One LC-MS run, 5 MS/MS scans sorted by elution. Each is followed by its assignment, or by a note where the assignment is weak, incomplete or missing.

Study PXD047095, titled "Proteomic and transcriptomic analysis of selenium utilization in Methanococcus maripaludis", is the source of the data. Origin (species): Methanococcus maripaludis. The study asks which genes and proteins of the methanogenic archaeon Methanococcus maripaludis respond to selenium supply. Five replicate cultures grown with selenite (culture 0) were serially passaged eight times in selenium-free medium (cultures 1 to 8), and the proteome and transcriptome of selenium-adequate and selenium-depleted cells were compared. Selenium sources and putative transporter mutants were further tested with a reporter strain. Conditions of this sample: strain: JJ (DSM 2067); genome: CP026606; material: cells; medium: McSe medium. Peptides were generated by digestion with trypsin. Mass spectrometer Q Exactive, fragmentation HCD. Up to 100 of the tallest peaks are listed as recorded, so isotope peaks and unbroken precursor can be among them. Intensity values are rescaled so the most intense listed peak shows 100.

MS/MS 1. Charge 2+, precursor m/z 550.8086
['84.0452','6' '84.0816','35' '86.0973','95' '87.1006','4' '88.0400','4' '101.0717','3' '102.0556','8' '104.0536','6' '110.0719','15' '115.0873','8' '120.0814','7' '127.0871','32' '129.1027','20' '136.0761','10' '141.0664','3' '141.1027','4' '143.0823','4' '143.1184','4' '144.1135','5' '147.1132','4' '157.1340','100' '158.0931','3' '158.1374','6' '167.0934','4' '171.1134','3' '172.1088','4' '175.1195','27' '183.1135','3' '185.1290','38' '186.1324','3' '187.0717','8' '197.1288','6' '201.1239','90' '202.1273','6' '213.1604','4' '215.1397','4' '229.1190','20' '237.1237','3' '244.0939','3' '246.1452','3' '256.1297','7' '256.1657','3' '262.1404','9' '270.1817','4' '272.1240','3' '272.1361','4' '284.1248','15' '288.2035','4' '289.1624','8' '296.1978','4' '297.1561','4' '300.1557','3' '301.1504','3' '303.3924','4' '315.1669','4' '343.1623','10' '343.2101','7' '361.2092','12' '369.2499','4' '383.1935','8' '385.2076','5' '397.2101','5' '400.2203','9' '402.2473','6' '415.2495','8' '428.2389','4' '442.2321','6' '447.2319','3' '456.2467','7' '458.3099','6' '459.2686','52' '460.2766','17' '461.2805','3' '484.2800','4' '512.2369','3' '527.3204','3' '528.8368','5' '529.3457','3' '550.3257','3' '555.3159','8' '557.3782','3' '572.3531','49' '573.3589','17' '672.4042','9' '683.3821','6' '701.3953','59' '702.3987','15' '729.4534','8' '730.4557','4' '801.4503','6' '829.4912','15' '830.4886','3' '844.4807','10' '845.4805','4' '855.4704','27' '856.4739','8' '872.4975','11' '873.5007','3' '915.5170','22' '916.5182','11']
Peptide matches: {"DIK[Carbamyl]ELGLNR": "90%"}
Measured neutral mass: 1099.603 Da
Order taken from the database: D1-I2
Peak assignments: 84.0452 imm E-H2O; 86.0973 imm L/I; 87.1006 imm L/I M+1; 88.0400 a1; 102.0556 imm E; 143.1184 internal-LG-CO; 158.0931 y1-NH3; 171.1134 internal-LG; 175.1195 y1; 201.1239 a2; 202.1273 a2 M+1; 229.1190 b2; 256.1297 b4-H2O++; 272.1361 y2-NH3; 289.1624 y2; 300.1557 internal-ELG; 301.1504 internal-K[Carbamyl]E; 383.1935 b3-NH3; 400.2203 b3; 402.2473 y3; 428.2389 y7-NH3++; 459.2686 y4; 460.2766 y4 M+1; 461.2805 y4 M+2; 512.2369 b4-NH3; 527.3204 internal-IK[Carbamyl]EL; 572.3531 y5; 573.3589 y5 M+1; 683.3821 y6-H2O; 701.3953 y6; 702.3987 y6 M+1; 855.4704 y7-NH3; 856.4739 y7-NH3 M+1; 872.4975 y7; 873.5007 y7 M+1

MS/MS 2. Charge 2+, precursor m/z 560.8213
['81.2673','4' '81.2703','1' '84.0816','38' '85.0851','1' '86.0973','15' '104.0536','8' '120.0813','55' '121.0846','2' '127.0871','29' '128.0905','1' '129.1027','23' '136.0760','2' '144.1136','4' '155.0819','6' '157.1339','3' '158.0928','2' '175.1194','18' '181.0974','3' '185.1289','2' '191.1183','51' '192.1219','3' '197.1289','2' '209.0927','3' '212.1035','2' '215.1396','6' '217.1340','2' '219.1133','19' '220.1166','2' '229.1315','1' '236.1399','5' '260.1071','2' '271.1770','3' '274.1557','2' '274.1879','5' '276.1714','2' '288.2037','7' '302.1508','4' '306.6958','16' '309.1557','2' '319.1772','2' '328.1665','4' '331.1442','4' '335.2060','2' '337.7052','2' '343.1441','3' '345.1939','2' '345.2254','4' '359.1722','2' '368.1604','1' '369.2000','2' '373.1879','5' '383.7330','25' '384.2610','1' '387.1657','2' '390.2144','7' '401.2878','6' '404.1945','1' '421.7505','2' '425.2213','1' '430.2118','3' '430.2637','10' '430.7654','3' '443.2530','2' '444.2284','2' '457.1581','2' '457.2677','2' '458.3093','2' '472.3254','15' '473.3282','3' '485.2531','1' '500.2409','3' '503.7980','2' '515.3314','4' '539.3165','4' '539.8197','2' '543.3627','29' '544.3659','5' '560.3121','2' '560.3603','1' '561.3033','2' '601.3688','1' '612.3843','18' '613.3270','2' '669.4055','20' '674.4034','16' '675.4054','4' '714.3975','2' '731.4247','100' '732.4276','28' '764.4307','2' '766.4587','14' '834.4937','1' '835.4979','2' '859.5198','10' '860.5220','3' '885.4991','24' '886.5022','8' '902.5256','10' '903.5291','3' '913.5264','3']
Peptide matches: {"AFK[Carbamyl]GMAAILR": "80%", "[Carbamyl]-AFKGMAAILR": "10%"}
From protein: Peptide chain release factor subunit 1 (prf1, P61731)
Organism: Methanococcus maripaludis
Measured neutral mass: 1119.628 Da
Peak assignments (first sequence): 86.0973 imm L/I; 104.0536 imm M; 120.0813 imm F; 121.0846 imm F M+1; 157.1339 internal-AI-CO; 158.0928 y1-NH3; 175.1194 y1; 185.1289 internal-AI; 191.1183 a2; 192.1219 a2 M+1; 219.1133 b2; 220.1166 b2 M+1; 229.1315 internal-K[Carbamyl]G; 260.1071 internal-GMA; 271.1770 y2-NH3; 288.2037 y2; 319.1772 internal-FK[Carbamyl]; 331.1442 internal-GMAA; 337.7052 y6++; 373.1879 b3-NH3; 384.2610 y3-NH3; 390.2144 b3; 401.2878 y3; 430.2118 b4-NH3; 443.2530 y8-NH3++; 472.3254 y4; 473.3282 y4 M+1; 543.3627 y5; 544.3659 y5 M+1; 674.4034 y6; 675.4054 y6 M+1; 714.3975 y7-NH3; 731.4247 y7; 732.4276 y7 M+1; 885.4991 y8-NH3; 886.5022 y8-NH3 M+1; 902.5256 y8; 903.5291 y8 M+1

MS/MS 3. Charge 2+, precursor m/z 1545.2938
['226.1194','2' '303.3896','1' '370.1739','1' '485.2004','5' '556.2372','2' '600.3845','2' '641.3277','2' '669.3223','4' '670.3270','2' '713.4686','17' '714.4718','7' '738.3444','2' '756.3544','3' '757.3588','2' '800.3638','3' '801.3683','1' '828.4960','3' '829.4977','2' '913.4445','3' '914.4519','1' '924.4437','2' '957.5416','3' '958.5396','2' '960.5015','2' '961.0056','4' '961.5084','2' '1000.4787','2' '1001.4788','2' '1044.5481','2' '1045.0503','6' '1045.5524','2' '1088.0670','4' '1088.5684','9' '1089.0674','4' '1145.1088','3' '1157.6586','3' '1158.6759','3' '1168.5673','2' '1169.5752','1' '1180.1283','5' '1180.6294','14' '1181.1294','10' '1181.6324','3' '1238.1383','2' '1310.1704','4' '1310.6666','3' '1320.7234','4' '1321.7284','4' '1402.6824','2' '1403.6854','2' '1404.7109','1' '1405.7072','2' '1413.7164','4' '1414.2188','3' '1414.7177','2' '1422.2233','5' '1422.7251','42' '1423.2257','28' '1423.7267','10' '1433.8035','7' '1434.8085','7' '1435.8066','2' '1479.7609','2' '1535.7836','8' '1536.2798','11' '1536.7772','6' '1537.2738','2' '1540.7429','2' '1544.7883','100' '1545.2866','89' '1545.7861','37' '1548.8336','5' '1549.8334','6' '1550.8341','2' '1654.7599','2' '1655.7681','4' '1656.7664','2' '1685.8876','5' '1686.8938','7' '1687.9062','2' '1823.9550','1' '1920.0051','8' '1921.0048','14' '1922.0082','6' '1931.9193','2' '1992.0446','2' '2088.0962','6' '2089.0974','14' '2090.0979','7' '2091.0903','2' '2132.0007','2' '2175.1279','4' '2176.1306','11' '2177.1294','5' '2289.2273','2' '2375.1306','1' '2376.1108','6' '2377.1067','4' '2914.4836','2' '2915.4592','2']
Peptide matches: {"MIPQGSDAISPAPHHDIYSIEDLAQLIR picked at isotope +2": "99%"}
Measured neutral mass: 3088.573 Da (M+2 peak)
Order taken from the database: M1-I2, P3-D7, P11-A12, P13-H14, S19-I20, A24-R28
Peak assignments: 370.1739 internal-PQGS; 485.2004 internal-PQGSD; 556.2372 internal-PQGSDA; 600.3845 y5; 713.4686 y6; 714.4718 y6 M+1; 800.3638 b8; 801.3683 b8 M+1; 828.4960 y7; 829.4977 y7 M+1; 913.4445 b9; 914.4519 b9 M+1; 957.5416 y8; 958.5396 y8 M+1; 960.5015 y16++; 961.0056 y16++ M+1; 961.5084 y16++ M+2; 1000.4787 b10; 1001.4788 b10 M+1; 1044.5481 y18++; 1045.0503 y18++ M+1; 1045.5524 y18++ M+2; 1088.0670 y19++; 1088.5684 y19++ M+1; 1089.0674 y19++ M+2; 1157.6586 y10; 1168.5673 b12; 1169.5752 b12 M+1; 1180.1283 y21++; 1180.6294 y21++ M+1; 1181.1294 y21++ M+2; 1181.6324 y21++ M+3; 1320.7234 y11; 1321.7284 y11 M+1; 1402.6824 b14; 1403.6854 b14 M+1; 1413.7164 y26-NH3++; 1414.2188 y26-NH3++ M+1; 1414.7177 y26-NH3++ M+2; 1422.2233 y26++; 1422.7251 y26++ M+1; 1423.2257 y26++ M+2; 1423.7267 y26++ M+3; 1433.8035 y12; 1434.8085 y12 M+1; 1435.8066 y12 M+2; 1535.7836 prec-NH3++; 1536.2798 prec-NH3++ M+1; 1536.7772 prec-NH3++ M+2; 1537.2738 prec-NH3++ M+3; 1548.8336 y13; 1549.8334 y13 M+1; 1550.8341 y13 M+2; 1654.7599 b16; 1655.7681 b16 M+1; 1656.7664 b16 M+2; 1685.8876 y14; 1686.8938 y14 M+1; 1687.9062 y14 M+2; 1920.0051 y16; 1921.0048 y16 M+1; 1922.0082 y16 M+2; 2088.0962 y18; 2089.0974 y18 M+1; 2090.0979 y18 M+2; 2091.0903 y18 M+3; 2175.1279 y19; 2176.1306 y19 M+1; 2177.1294 y19 M+2; 2375.1306 b22

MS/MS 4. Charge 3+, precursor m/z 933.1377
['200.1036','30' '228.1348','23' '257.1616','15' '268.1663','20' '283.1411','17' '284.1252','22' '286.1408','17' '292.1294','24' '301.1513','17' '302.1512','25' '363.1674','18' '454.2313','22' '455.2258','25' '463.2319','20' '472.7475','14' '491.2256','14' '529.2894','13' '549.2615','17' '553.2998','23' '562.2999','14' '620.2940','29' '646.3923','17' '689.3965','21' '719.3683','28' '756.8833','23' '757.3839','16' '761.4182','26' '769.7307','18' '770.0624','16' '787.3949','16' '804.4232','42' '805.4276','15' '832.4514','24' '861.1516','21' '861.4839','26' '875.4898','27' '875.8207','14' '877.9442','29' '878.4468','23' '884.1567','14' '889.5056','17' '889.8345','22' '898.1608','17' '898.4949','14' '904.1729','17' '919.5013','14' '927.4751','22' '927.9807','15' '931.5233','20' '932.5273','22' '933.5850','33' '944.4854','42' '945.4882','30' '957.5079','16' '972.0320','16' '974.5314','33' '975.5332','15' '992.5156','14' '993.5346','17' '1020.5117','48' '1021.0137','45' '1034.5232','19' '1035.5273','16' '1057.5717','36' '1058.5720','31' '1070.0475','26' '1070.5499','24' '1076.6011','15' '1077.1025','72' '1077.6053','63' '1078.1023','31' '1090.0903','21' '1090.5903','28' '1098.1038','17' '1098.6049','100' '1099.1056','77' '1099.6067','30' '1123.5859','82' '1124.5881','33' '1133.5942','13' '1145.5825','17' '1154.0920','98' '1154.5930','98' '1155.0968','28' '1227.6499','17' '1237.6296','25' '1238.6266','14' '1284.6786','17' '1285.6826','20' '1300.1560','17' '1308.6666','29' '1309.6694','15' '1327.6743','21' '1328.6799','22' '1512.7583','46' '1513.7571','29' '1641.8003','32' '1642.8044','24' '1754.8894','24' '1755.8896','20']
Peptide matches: {"AQSGFPAVGEVLEGFANPH[Carbamidomethyl]LVAGWMR": "75%"}
Measured neutral mass: 2796.391 Da
Peak assignments: 200.1036 b2; 228.1348 internal-AVG; 268.1663 internal-PAV; 283.1411 internal-ANP; 286.1408 internal-VGE; 292.1294 internal-SGF; 302.1512 internal-GFP; 454.2313 internal-PAVGE; 463.2319 a5; 491.2256 b5; 549.2615 y4; 553.2998 internal-PAVGEV; 562.2999 y9++; 620.2940 y5; 719.3683 y6; 756.8833 y13++; 757.3839 y13++ M+1; 832.4514 y7; 877.9442 y15++; 878.4468 y15++ M+1; 927.4751 y16++; 927.9807 y16++ M+1; 1020.5117 y18++; 1021.0137 y18++ M+1; 1070.0475 y19++; 1070.5499 y19++ M+1; 1123.5859 y9; 1124.5881 y9 M+1; 1145.5825 y21-NH3++; 1154.0920 y21++; 1154.5930 y21++ M+1; 1155.0968 y21++ M+2; 1237.6296 y10; 1238.6266 y10 M+1; 1308.6666 y11; 1309.6694 y11 M+1; 1512.7583 y13; 1513.7571 y13 M+1; 1641.8003 y14; 1642.8044 y14 M+1; 1754.8894 y15; 1755.8896 y15 M+1

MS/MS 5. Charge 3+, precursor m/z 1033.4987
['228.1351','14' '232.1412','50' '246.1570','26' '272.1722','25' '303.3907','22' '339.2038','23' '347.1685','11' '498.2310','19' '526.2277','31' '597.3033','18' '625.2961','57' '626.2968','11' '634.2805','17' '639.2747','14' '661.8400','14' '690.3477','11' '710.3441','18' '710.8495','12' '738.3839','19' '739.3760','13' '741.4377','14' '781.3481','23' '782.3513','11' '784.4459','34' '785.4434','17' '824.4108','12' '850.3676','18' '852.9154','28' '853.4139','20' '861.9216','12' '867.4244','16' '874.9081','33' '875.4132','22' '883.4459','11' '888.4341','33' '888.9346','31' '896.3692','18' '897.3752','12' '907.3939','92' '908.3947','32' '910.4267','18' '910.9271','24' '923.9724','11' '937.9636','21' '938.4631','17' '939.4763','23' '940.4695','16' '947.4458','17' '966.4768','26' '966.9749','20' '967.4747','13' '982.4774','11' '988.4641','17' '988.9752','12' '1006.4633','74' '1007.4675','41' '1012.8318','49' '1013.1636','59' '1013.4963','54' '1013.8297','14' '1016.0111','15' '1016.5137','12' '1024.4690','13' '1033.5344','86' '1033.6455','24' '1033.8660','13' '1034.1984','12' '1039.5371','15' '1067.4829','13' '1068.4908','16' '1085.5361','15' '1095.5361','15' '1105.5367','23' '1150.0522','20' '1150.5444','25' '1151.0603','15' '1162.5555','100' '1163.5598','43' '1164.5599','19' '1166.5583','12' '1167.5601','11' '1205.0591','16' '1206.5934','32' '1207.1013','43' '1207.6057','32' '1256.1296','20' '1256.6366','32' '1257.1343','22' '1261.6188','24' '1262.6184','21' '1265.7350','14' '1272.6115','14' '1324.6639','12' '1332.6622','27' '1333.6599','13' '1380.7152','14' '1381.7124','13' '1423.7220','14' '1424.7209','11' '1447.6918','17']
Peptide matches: not identified
Measured neutral mass: 3097.474 Da